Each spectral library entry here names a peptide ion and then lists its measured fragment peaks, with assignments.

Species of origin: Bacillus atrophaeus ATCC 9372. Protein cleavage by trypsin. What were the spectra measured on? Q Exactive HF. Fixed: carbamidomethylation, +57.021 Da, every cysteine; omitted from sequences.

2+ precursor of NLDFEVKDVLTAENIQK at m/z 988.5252
151.391 : 23
171.114 : 24
200.138 : 56 a2
228.134 : 72 b2
257.161 : 35 y2-H2O
258.144 : 48 y2-NH3
275.168 : 30 y2
295.545 : 24
299.294 : 29
343.157 : 56 b3
355.230 : 31
490.234 : 26 b4
619.267 : 54 b5
629.323 : 32 b11-NH3 2+
631.342 : 32 y5
718.339 : 41 b6
767.442 : 25
803.419 : 35 y7
817.438 : 38 y14 2+
916.503 : 42 y8
961.445 : 34 b8
980.007 : 35 p-NH3 2+
1015.567 : 33 y9
1016.587 : 32
1130.602 : 59 y10
1258.679 : 100 y11
1357.776 : 58 y12
1358.740 : 43
Match probability: 99%

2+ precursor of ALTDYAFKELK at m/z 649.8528
101.071 : 8
110.071 : 8
129.102 : 37 y1-H2O
130.086 : 17 y1-NH3
131.081 : 9
136.075 : 19 immonium Y
147.112 : 30 y1
157.133 : 100 a2
159.091 : 20
175.118 : 11
185.128 : 50 b2
215.139 : 8 internal LT
217.080 : 9 internal TD
242.149 : 21
258.144 : 11 internal KE
260.197 : 25 y2
275.170 : 8
276.170 : 9 internal FK
286.176 : 9 b3
371.227 : 9 y3-H2O
380.143 : 8 internal TDY
517.334 : 18 y4
538.272 : 13
557.792 : 23 y9 2+
582.292 : 11
641.349 : 9
661.334 : 9
664.404 : 21 y5
675.336 : 22
732.381 : 10
734.388 : 12
735.442 : 25 y6
736.436 : 10
855.382 : 11
898.499 : 27 y7
947.573 : 17
1013.544 : 24
1014.523 : 14
1060.642 : 16
1114.571 : 40 y9
Match probability: 99%